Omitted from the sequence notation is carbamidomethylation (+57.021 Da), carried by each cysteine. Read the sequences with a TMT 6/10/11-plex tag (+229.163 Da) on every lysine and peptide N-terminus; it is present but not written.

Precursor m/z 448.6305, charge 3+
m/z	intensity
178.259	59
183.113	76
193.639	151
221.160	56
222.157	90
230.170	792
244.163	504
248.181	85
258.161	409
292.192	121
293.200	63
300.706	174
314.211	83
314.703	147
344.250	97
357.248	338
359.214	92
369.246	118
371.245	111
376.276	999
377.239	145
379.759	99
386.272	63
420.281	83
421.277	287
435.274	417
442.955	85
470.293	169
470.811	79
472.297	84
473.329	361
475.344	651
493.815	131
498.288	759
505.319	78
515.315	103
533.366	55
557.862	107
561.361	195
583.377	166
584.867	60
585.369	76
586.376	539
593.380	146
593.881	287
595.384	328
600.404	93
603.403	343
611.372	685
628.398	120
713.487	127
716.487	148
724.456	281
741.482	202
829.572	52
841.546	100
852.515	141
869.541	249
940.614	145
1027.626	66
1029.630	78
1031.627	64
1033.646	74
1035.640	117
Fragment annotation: 376.276 -> y1; 475.344 -> y2; 603.403 -> y3; 716.487 -> y4; 829.572 -> y5; 386.272 -> b1; 193.639 -> b1++; 515.315 -> b2; 258.161 -> b2++; 628.398 -> b3; 314.703 -> b3++; 741.482 -> b4; 371.245 -> b4++; 869.541 -> b5; 435.274 -> b5++; 586.376 -> y3-NH3; 498.288 -> b2-NH3; 611.372 -> b3-NH3; 724.456 -> b4-NH3; 852.515 -> b5-NH3; 600.404 -> a3; 713.487 -> a4; 841.546 -> a5; 442.955 -> precursor-NH3+++; 230.170 -> whole tag
Sequences that fit: {"REILQVK": 0.99}
Elemental formula: C55[13C]8H112N14[15N]2O15
Precursor error: -0.4 ppm
Share of listed intensity explained: 59%
Bonds covered: 6 of 6
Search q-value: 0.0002
Source protein: Delta(14)-sterol reductase LBR (Lbr, G3GRA0)
Precursor neutral mass: 1342.870 Da
Stretches of unproven order: none

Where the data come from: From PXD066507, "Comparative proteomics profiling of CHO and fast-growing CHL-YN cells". The sample is from Cricetulus griseus. The sample: tmt channels: CHO-K1-IgG cells, CHL-YN-IgG cells, lung tissue (triplicates); fraction: 12. Proteins were cut into peptides with trypsin. Precursors were fragmented using HCD; instrument: Orbitrap Fusion Lumos.